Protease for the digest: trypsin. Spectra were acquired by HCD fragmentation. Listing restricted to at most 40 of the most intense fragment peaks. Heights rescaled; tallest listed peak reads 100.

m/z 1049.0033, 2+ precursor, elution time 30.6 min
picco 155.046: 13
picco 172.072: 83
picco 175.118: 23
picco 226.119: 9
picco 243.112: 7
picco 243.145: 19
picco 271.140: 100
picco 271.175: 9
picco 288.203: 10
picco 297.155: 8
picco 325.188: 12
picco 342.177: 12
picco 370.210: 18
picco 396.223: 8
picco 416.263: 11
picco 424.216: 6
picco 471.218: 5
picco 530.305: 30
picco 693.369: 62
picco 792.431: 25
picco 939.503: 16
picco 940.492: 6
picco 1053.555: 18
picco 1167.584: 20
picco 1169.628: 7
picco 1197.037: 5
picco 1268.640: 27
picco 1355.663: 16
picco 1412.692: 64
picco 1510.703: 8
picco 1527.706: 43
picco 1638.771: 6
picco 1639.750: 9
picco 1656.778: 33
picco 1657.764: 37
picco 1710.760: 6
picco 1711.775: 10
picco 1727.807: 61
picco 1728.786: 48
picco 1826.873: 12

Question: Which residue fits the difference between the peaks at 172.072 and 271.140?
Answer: The spacing comes out at 99.068. That corresponds to valine (V), residue mass 99.068.

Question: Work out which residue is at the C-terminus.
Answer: Arginine, i.e. R.

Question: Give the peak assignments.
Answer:
175.118: y1
288.203: y2
416.263: y3
530.305: y4
693.369: y5
792.431: y6
939.503: y7
1053.555: y8
1167.584: y9
1268.640: y10
1355.663: y11
1412.692: y12
1527.706: y13
1656.778: y14
1727.807: y15
1826.873: y16
172.072: b2
271.140: b3
370.210: b4
271.175: y2-NH3
1510.703: y13-NH3
1638.771: y14-H2O
1639.750: y14-NH3
1710.760: y15-NH3
155.046: b2-NH3
424.216: b5-NH3
243.145: a3
1711.775: y15-NH3 13C

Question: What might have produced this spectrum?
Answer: GNVVAEDGSTNNFVYNQIR
Conf.: 0.99
Runners-up: none in contention

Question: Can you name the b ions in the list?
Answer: b2, b3 and b4.

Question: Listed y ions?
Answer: y1, y2, y3, y4, y5, y6, y7, y8, y9, y10, y11, y12, y13, y14, y15 and y16.